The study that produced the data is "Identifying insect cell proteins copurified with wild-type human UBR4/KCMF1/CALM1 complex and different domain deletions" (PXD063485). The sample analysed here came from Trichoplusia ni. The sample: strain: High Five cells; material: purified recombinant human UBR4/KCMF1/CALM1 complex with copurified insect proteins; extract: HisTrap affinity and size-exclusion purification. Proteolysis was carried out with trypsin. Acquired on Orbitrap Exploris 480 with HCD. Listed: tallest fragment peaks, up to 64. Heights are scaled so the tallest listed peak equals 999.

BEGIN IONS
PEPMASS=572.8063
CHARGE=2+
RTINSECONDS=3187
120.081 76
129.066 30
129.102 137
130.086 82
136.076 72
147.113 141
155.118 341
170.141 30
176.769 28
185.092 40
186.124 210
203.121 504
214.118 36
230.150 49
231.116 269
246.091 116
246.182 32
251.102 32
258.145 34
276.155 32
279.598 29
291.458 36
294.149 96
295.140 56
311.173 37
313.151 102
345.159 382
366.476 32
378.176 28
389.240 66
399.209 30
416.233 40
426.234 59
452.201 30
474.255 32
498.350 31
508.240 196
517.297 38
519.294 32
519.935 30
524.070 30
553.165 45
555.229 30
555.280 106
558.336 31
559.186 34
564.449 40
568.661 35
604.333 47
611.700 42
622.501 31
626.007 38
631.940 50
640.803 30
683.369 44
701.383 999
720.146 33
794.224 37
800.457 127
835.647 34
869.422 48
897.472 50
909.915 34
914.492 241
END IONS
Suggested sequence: VMNVPSQLEK, 0.99
Formula: C49H85N13O16S
Precursor mass error: +2.0 ppm
Share of listed intensity explained: 67%
Bond coverage: 8 of 9
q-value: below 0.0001
Taxon: Trichoplusia ni
Order not shown by the fragments: V1-M2
Explained peaks: 129.102 is y1-H2O, 130.086 is y1-NH3, 147.113 is y1, 185.092 is int PS, 186.124 is int NV-CO, 203.121 is a2, 214.118 is int NV, 231.116 is b2, 246.091 is int MN, 258.145 is y2-H2O, 276.155 is y2, 295.140 is int PSQ-H2O, 311.173 is int NVP, 313.151 is int PSQ, 345.159 is b3, 389.240 is y3, 426.234 is int PSQL, 517.297 is y4, 555.280 is int PSQLE, 604.333 is y5, 683.369 is y6-H2O, 701.383 is y6, 800.457 is y7, 897.472 is y8-NH3, 914.492 is y8